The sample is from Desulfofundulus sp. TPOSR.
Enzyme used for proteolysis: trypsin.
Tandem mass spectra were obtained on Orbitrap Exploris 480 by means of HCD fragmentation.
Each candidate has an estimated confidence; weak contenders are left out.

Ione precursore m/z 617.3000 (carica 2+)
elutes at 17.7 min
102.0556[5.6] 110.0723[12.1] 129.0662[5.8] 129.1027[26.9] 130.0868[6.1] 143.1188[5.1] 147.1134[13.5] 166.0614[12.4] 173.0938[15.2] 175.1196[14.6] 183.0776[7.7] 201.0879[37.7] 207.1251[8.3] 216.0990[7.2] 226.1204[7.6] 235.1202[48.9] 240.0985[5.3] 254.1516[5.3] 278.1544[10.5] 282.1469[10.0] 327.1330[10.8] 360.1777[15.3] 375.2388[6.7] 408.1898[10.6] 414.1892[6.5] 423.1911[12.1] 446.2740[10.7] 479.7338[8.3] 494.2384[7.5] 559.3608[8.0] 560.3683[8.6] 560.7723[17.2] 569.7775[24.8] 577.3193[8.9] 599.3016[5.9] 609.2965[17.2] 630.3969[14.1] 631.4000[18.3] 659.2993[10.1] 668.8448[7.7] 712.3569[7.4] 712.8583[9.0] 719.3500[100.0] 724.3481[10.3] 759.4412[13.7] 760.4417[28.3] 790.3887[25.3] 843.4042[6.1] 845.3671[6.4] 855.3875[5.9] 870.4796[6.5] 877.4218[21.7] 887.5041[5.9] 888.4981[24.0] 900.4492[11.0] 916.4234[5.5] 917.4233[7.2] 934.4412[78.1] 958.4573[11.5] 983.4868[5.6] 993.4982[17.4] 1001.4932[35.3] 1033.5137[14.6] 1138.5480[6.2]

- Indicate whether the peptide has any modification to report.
  No, nothing to report.

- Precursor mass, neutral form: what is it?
  First m/z − 1.00728, then × 2: 1232.585 Da.

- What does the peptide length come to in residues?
  Peptide length = 12 residues.

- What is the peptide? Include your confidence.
  EAVGSAPQFGDR [firm]

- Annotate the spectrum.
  [(175.1196, "y1+"), (494.2384, "y4+"), (719.3500, "y6+"), (360.1777, "y6++"), (790.3887, "y7+"), (877.4218, "y8+"), (934.4412, "y9+"), (1033.5137, "y10+"), (201.0879, "b2+"), (916.4234, "y9-H2O+"), (917.4233, "y9-NH3+"), (183.0776, "b2-H2O+"), (282.1469, "b3-H2O+"), (102.0556, "a1+"), (173.0938, "a2+")]
Likely co-fragmented peptide: AGSEQEALATVR (2+), giving b2+ 129.0662, b3+ 216.0990, y3+ 375.2388, y4+ 446.2740, y5+ 559.3608, y6+ 630.3969, y7+ 759.4412, y8+ 887.5041, b10+ 958.4573